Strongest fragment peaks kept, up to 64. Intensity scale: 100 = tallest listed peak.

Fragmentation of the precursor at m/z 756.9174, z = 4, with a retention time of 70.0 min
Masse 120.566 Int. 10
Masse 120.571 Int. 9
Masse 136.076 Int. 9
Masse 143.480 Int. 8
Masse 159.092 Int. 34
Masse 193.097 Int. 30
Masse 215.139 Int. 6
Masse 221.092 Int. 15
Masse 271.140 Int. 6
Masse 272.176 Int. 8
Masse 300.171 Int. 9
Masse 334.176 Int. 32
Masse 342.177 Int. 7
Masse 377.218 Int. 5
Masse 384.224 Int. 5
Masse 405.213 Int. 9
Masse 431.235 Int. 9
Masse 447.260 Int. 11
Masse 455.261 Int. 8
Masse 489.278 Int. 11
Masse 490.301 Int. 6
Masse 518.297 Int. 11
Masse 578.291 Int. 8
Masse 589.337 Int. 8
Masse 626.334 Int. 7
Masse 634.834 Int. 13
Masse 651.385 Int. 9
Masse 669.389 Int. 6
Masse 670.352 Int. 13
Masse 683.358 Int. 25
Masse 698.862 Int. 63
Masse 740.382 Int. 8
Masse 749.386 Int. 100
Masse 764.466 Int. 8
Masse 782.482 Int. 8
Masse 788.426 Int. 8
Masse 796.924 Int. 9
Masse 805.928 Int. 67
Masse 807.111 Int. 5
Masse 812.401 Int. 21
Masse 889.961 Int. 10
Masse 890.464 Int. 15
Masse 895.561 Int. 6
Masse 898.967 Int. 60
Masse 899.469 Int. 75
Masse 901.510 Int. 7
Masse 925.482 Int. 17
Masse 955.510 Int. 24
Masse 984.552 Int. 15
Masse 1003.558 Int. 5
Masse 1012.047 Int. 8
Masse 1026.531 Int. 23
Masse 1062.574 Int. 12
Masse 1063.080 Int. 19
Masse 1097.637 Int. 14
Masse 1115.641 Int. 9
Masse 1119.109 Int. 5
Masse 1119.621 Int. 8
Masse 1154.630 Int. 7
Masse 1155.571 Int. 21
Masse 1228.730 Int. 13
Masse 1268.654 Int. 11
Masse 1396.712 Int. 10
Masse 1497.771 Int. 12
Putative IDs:
1. GYILAAQALTLLWLTGALETLEGHSNLR (prob. 0.99)
Modifications: none
Formula: C138H222N36O40
Calculated monoisotopic mass: 3023.6444 Da
Error: -1.3 ppm
Protein match: Condensin complex subunit capg-1 (capg-1, G5EFJ4)
Location: 405-432
Protein's organism: Caenorhabditis elegans
Measured neutral mass: 3023.640 Da
Residues the ladder does not order: G1-Y2, S25-R28
Annotation: 136.076 (Imm-Y); 159.092 (Imm-W); 193.097 (a2); 215.139 (internal-LT); 221.092 (b2); 271.140 (internal-AAQ); 272.176 (internal-LW-CO); 300.171 (internal-LW); 334.176 (b3); 342.177 (internal-AAQA); 384.224 (internal-LAAQ); 447.260 (b4); 489.278 (y4); 490.301 (a5); 518.297 (b5); 578.291 (y10++); 589.337 (b6); 626.334 (y5); 634.834 (y11++); 670.352 (y12++); 683.358 (y6); 698.862 (y13++); 740.382 (y14-H2O++); 749.386 (y14++); 788.426 (b8); 796.924 (y15-H2O++); 805.928 (y15++); 812.401 (y7); 889.961 (y16-H2O++); 890.464 (y16-H2O++ isotope); 898.967 (y16++); 899.469 (y16++ isotope); 901.510 (b9); 925.482 (y8); 955.510 (y17++); 984.552 (b10-H2O); 1012.047 (y18++); 1026.531 (y9); 1062.574 (y19++); 1063.080 (y19++ isotope); 1097.637 (b11-H2O); 1115.641 (b11); 1119.109 (y20++); 1154.630 (y21++); 1155.571 (y10); 1228.730 (b12); 1268.654 (y11); 1396.712 (y13); 1497.771 (y14)

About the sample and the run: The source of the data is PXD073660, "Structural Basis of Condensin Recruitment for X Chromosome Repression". The biological source of the sample is Caenorhabditis elegans. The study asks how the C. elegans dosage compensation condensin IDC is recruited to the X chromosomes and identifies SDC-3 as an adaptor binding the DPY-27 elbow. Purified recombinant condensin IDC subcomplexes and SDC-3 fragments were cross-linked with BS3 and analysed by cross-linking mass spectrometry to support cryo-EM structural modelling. Recorded for this sample: treatment: BS3 cross-linking; dose: 0.5 mM BS3; extract: in-gel trypsin digest of cross-linked bands. The digest was prepared with trypsin. Spectrometer: Orbitrap Ascend.